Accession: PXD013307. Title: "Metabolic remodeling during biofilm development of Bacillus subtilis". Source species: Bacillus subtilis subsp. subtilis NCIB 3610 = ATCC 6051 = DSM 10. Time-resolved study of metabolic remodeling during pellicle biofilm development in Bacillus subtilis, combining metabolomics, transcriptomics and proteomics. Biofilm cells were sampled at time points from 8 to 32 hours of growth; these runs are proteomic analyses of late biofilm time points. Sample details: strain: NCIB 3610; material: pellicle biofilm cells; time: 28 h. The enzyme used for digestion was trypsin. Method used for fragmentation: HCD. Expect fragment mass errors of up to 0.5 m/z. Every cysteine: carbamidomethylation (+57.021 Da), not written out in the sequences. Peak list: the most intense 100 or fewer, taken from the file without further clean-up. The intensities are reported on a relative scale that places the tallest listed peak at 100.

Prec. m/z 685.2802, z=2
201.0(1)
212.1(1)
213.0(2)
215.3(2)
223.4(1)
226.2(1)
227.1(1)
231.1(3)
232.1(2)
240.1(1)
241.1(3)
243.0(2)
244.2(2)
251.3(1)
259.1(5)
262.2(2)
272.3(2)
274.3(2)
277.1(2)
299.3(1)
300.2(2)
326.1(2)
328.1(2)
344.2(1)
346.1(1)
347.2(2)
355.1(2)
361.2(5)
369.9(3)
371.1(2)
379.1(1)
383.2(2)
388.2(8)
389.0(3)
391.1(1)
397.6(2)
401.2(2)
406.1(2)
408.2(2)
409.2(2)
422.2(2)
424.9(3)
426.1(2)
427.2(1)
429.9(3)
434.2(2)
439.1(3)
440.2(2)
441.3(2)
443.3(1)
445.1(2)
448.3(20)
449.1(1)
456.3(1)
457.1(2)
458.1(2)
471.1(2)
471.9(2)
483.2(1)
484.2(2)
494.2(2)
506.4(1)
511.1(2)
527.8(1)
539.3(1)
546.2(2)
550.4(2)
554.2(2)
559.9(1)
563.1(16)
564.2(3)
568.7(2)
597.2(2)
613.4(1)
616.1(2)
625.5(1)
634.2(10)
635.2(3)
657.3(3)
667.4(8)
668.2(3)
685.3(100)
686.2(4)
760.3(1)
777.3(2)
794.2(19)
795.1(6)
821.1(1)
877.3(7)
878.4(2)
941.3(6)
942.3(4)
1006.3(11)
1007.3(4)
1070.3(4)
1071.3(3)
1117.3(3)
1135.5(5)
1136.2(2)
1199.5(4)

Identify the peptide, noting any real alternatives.
GLEEM[+15.9949]CADSWR
ID confidence: 0.99
Also possible: none found

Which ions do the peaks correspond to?
300.2 b_3, 344.2 y_2-NH3, 361.2 y_2, 397.6 y_6++, 401.2 a_4, 448.3 y_3, 449.1 y_3 13C, 471.1 y_7++, 546.2 y_4-NH3, 563.1 y_4, 564.2 y_4 13C, 634.2 y_5, 635.2 y_5 13C, 794.2 y_6, 795.1 y_6 13C, 941.3 y_7, 942.3 y_7 13C, 1070.3 y_8, 1071.3 y_8 13C, 1199.5 y_9

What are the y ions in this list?
y2, y3, y4, y5, y6, y7, y8 and y9.

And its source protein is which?
UDP-glucose 4-epimerase (galE, P55180), residues 316 to 326.

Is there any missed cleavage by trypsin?
Missed sites: 0.

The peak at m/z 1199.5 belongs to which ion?
m/z 1199.5 is assigned as y_9, that is, the last 9 residues (EEMCADSWR), charge 1+.